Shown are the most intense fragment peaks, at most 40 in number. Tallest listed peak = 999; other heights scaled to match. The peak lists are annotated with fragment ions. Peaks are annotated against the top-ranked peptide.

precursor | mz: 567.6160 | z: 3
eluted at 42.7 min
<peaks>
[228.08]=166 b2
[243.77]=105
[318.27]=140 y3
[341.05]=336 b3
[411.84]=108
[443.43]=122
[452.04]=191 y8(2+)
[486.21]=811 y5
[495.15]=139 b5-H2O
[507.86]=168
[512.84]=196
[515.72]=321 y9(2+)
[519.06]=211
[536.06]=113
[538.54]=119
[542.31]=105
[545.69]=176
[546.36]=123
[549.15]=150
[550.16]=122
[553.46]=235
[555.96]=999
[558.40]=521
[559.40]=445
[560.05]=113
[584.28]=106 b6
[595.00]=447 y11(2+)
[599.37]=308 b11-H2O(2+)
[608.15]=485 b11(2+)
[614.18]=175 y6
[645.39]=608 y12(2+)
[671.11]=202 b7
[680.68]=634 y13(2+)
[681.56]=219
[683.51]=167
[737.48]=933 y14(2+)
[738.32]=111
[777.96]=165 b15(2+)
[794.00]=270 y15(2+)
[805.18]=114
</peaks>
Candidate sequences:
1. [Carbamyl]-ALLATASQC[Carbamidomethyl]QQPAGNK [likely]
Observed mass: 1699.826 Da

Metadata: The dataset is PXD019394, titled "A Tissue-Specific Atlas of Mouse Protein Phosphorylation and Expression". Sample origin: Mus musculus. Sample details: run type: fraction series; material: testis; extract: phosphopeptides, SCX-IMAC enrichment; fraction: 3. enzyme=trypsin. The instrument in this experiment was LTQ Orbitrap; ions were fragmented by CID. The fragment scans are low resolution (about ±0.5 m/z).